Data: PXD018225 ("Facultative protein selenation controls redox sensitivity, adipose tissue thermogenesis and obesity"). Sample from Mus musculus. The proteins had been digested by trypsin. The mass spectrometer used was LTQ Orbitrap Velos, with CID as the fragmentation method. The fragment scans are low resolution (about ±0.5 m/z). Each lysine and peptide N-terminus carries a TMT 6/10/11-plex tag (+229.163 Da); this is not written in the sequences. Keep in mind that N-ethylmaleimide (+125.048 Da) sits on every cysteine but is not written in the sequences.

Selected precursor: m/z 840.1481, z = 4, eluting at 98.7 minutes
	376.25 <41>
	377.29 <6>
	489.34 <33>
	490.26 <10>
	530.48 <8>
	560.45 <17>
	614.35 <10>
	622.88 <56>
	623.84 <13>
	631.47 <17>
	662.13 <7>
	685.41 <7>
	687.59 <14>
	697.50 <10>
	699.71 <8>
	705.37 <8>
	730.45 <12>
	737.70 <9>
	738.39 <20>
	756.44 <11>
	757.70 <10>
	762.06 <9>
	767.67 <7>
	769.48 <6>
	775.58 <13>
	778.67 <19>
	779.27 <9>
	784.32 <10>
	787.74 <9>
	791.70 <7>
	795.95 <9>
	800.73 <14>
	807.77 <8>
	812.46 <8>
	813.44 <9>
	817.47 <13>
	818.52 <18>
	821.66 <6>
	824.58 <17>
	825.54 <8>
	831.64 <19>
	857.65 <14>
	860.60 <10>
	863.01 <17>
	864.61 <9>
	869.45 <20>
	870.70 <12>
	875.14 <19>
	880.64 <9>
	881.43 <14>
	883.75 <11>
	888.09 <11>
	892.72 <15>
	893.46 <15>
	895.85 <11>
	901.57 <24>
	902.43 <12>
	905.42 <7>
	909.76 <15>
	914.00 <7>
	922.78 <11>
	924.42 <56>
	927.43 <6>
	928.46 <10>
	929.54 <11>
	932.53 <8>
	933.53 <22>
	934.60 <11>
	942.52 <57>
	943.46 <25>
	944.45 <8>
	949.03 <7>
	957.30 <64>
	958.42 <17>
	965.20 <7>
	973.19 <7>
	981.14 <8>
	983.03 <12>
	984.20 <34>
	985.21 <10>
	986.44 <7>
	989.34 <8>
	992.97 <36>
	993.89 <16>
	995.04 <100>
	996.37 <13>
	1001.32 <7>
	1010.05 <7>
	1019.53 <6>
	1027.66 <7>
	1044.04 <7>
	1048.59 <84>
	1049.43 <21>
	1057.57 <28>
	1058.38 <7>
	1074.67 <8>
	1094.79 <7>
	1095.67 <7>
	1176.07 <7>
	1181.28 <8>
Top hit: M(+15.99)TEQPMMCAYCVTEPSAGSDVAAIK
Estimated confidence: weak
Other contenders: MTEQPMM(+15.99)CAYCVTEPSAGSDVAAIK, very weak; MTEQPM(+15.99)MCAYCVTEPSAGSDVAAIK, very weak
The fragments leave the site open.
Protein: Medium-chain specific acyl-CoA dehydrogenase, mitochondrial (Acadm, P45952) | Protein positions: 149-173 | Precursor neutral mass: 3356.563 Da
Identified fragments for the first candidate:
y1+	376.25
y2+	489.34
y3+	560.45
y4+	631.47
y5+	730.45
y7+	932.53
y11++	622.88
y12++	687.59
y14++	787.74
y15++	901.57
y16++	983.03
b12++	942.52
b13++	992.97
b14++	1057.57
b13-H2O++	984.20
b14-H2O++	1048.59
b17-H2O++	1176.07
y2+ isotope	490.26